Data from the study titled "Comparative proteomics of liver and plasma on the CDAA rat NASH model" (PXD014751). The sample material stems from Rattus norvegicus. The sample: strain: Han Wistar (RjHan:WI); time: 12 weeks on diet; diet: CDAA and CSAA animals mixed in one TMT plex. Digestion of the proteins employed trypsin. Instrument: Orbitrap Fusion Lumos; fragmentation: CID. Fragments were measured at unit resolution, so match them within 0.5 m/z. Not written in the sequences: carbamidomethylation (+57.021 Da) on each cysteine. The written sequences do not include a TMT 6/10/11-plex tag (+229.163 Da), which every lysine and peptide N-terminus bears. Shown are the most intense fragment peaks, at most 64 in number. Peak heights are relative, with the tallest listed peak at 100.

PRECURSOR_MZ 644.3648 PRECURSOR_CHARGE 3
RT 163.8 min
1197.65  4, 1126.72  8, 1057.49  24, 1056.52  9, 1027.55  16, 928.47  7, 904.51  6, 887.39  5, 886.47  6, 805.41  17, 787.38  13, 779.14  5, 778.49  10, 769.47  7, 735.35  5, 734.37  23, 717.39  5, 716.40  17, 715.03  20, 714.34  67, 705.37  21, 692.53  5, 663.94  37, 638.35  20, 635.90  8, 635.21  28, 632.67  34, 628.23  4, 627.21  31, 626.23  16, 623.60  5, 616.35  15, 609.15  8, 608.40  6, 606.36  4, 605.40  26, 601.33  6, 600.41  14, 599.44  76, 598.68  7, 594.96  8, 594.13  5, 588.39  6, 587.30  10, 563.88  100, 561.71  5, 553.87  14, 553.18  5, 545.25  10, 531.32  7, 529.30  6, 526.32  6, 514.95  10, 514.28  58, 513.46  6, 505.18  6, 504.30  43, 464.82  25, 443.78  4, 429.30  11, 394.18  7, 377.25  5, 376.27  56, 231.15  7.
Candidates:
1) AN(deam)EQLAAVVAETQK (fairly confident)
Theoretical neutral mass: 1930.0777 Da; Precursor error: -2.7 ppm; Intensity explained: 66%; Bonds covered: 9 of 13; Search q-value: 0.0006; Protein: Arginase-1 (Arg1, P07824); Location: 76-89; Residues whose order the peaks leave open: A1-E3, Q4-A6
Peak assignments:
1197.65  4 "b10", 1126.72  8 "b9", 1057.49  24 "?", 1056.52  9 "?", 1027.55  16 "b8", 928.47  7 "b7", 904.51  6 "y6", 887.39  5 "?", 886.47  6 "y6-H2O", 805.41  17 "y5", 787.38  13 "y5-H2O", 779.14  5 "?", 778.49  10 "b13^2+", 769.47  7 "?", 735.35  5 "y4 M+1", 734.37  23 "y4", 717.39  5 "?", 716.40  17 "y4-H2O", 715.03  20 "?", 714.34  67 "b12^2+", 705.37  21 "b12-H2O^2+", 692.53  5 "?", 663.94  37 "b11^2+", 638.35  20 "parent-H2O^3+", 635.90  8 "?", 635.21  28 "?", 632.67  34 "?", 628.23  4 "?", 627.21  31 "?", 626.23  16 "?", 623.60  5 "?", 616.35  15 "?", 609.15  8 "?", 608.40  6 "?", 606.36  4 "y3 M+1", 605.40  26 "y3", 601.33  6 "?", 600.41  14 "?", 599.44  76 "b10^2+", 598.68  7 "?", 594.96  8 "?", 594.13  5 "?", 588.39  6 "?", 587.30  10 "y3-H2O", 563.88  100 "b9^2+", 561.71  5 "?", 553.87  14 "?", 553.18  5 "?", 545.25  10 "b3", 531.32  7 "?", 529.30  6 "?", 526.32  6 "?", 514.95  10 "?", 514.28  58 "b8^2+", 513.46  6 "?", 505.18  6 "y2 M+1", 504.30  43 "y2", 464.82  25 "b7^2+", 443.78  4 "?", 429.30  11 "b6^2+", 394.18  7 "?", 377.25  5 "y1 M+1", 376.27  56 "y1", 231.15  7 "?".